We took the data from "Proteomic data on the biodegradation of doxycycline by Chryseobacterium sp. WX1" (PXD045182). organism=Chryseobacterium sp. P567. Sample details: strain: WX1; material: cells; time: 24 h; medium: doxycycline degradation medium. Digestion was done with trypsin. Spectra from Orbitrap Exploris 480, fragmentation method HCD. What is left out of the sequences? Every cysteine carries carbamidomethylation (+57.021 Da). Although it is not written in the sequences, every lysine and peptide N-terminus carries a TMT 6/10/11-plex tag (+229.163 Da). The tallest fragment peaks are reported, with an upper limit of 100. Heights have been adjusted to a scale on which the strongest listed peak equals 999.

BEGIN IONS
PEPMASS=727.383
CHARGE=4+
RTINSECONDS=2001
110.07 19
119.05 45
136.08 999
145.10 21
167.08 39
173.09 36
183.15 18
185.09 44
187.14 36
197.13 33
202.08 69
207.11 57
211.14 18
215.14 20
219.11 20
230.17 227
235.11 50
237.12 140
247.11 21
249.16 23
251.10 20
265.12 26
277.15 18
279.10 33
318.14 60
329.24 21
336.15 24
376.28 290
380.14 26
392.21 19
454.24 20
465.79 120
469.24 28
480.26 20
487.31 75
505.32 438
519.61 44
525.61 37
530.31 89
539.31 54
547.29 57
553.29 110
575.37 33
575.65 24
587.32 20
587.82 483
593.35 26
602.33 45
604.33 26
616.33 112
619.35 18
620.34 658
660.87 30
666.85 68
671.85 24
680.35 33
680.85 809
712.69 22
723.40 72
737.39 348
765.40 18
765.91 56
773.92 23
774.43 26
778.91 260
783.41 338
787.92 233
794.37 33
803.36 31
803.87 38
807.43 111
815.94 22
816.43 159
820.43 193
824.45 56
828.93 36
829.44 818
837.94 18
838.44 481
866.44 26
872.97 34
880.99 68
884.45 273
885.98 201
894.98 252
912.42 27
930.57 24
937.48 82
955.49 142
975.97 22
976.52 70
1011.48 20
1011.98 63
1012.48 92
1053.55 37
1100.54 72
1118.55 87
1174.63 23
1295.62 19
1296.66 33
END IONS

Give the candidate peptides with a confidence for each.
VEKDEN(deam)GEITTIYATYDEK
Confidence in the match: 98%
Other candidates: none in contention

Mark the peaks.
y1	376.28
y2	505.32
y3	620.34
y4	783.41
y4(2+)	392.21
y5	884.45
y6	955.49
y7	1118.55
y11(2+)	773.92
b1	329.24
b4	930.57
b4(2+)	465.79
b5(2+)	530.31
b6	1174.63
b6(2+)	587.82
b7(2+)	616.33
b8(2+)	680.85
b9(2+)	737.39
b10(2+)	787.92
b11(2+)	838.44
b12(2+)	894.98
b13(2+)	976.52
y2-H2O	487.31
y3-H2O	602.33
y4-H2O	765.40
y5-H2O	866.44
y6-H2O	937.48
y6-H2O(2+)	469.24
y7-H2O	1100.54
b8-H2O(2+)	671.85
b10-H2O(2+)	778.91
b11-H2O(2+)	829.44
b12-H2O(2+)	885.98
b15-H2O(2+)	1053.55
internal-AT-CO	145.10
internal-AT	173.09
internal-IT-CO	187.14
internal-IT-H2O	197.13
internal-YA-CO	207.11
internal-IT	215.14
internal-YA	235.11
internal-TY-CO	237.12
internal-TY-H2O	247.11
internal-IY-CO	249.16
internal-YD-CO	251.10
internal-TY	265.12
internal-IY	277.15
internal-YD	279.10
internal-YAT-H2O	318.14
internal-YAT	336.15
internal-TYD	380.14
imm Y	136.08
cleaved tag	230.17
y11(2+) M+1	774.43

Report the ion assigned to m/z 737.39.
The ion observed at m/z 737.39 is b9(2+). It represents the first 9 residues (VEKDENGEI), charge 2+.